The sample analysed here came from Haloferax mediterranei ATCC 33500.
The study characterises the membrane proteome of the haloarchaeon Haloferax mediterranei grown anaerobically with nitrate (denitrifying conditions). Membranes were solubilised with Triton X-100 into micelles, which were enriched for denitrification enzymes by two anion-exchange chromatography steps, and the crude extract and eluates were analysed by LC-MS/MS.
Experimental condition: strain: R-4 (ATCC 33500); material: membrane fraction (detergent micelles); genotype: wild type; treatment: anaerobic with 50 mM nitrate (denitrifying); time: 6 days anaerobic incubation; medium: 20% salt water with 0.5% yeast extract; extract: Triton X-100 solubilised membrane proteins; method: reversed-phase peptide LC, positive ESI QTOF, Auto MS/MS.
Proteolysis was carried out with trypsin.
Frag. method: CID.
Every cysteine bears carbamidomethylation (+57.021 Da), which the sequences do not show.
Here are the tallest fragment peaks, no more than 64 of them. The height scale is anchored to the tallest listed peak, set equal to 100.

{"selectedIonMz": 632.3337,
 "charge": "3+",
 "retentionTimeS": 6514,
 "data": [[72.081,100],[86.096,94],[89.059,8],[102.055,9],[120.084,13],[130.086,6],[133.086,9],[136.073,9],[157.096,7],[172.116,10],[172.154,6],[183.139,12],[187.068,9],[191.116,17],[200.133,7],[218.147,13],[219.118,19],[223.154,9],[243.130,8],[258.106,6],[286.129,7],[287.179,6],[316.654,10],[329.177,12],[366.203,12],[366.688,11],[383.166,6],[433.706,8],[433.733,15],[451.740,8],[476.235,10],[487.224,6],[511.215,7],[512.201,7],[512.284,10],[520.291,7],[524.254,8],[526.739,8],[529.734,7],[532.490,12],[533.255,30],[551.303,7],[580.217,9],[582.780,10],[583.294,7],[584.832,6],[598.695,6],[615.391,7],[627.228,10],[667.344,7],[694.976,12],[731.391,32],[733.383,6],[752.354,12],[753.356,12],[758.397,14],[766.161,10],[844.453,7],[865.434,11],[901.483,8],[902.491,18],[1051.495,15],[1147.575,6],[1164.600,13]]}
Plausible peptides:
* AFYEQLLEGLVVGEEAK: high
PTMs: none
Molecular formula: C87H135N19O28
Error: +3.6 ppm
Share of listed intensity explained: 54%
Cleavages seen: 9 of 16
Organism: Haloferax mediterranei
Interpreted peaks: imm. V 72.081 | imm. L/I 86.096 | imm. E 102.055 | imm. F 120.084 | y1-NH3 130.086 | imm. Y 136.073 | int(VG) 157.096 | a2 191.116 | y2 218.147 | int(LE) 243.130 | int(EQ) 258.106 | y3-H2O 329.177 | y7²⁺ 366.203 | y4 476.235 | b4 511.215 | y5 533.255 | y7 731.391 | b6 752.354 | b7 865.434 | y9 901.483 | b9 1051.495 | b10-NH3 1147.575 | b10 1164.600